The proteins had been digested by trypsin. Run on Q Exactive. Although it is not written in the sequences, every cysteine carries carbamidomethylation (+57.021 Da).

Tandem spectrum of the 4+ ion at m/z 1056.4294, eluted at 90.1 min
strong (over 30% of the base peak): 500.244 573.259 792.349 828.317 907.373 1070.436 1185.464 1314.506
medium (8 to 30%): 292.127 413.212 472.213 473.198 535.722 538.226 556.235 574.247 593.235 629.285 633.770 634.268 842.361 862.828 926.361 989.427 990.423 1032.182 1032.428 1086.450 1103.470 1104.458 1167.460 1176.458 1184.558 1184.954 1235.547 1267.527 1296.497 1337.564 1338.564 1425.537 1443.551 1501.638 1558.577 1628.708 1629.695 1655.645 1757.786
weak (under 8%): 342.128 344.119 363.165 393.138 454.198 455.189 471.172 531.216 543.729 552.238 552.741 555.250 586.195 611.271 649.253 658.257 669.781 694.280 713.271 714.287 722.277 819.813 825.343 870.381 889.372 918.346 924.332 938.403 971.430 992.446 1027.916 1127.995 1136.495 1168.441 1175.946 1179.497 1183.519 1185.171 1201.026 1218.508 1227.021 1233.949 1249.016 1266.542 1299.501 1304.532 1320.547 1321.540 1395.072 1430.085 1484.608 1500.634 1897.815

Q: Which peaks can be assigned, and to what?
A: 413.212 = y3; 500.244 = y4; 629.285 = y5; 792.349 = y6; 907.373 = y7; 1070.436 = y8; 535.722 = y8 2+; 1185.464 = y9; 593.235 = y9 2+; 1314.506 = y10; 1443.551 = y11; 722.277 = y11 2+; 1558.577 = y12; 828.317 = y13 2+; 1233.949 = y20 2+; 344.119 = b4; 472.213 = b5; 573.259 = b6; 842.361 = b9; 989.427 = b10; 1103.470 = b11; 552.238 = b11 2+; 1266.542 = b12; 633.770 = b12 2+; 1337.564 = b13; 1500.634 = b14; 1136.495 = b21 2+; 1201.026 = b22 2+; 611.271 = y5-H2O; 889.372 = y7-H2O; 1167.460 = y9-H2O; 1168.441 = y9-NH3; 1296.497 = y10-H2O; 1425.537 = y11-H2O; 713.271 = y11-H2O 2+; 862.828 = y14-H3PO4 2+; 1184.954 = y20-H3PO4 2+; 1249.016 = y21-H3PO4 2+; 1430.085 = y24-H3PO4 2+; 455.189 = b5-NH3; 555.250 = b6-H2O; 556.235 = b6-NH3; 1086.450 = b11-NH3; 543.729 = b11-NH3 2+; 1320.547 = b13-NH3; 870.381 = b16-NH3 2+; 1127.995 = b21-NH3 2+; 1235.547 = b23-H3PO4 2+; 292.127 = internal-YQ; 342.128 = internal-PDE; 363.165 = internal-AYQ; 471.172 = internal-PDEE; 531.216 = internal-PGDFN; 586.195 = internal-PDEED; 694.280 = internal-PGDFNY; 552.741 = b11 2+ 13C; 634.268 = b12 2+ 13C; 990.423 = b10 13C; 1321.540 = b13-NH3 13C; 1338.564 = b13 13C; 1501.638 = b14 13C

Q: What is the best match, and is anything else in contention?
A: DNGGKTPGDFNYAYQKPESTTES[+79.9663]PDEEDYDYESHEK (98%)

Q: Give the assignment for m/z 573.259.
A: m/z 573.259 = b6; the first 6 residues (DNGGKT), charge 1+.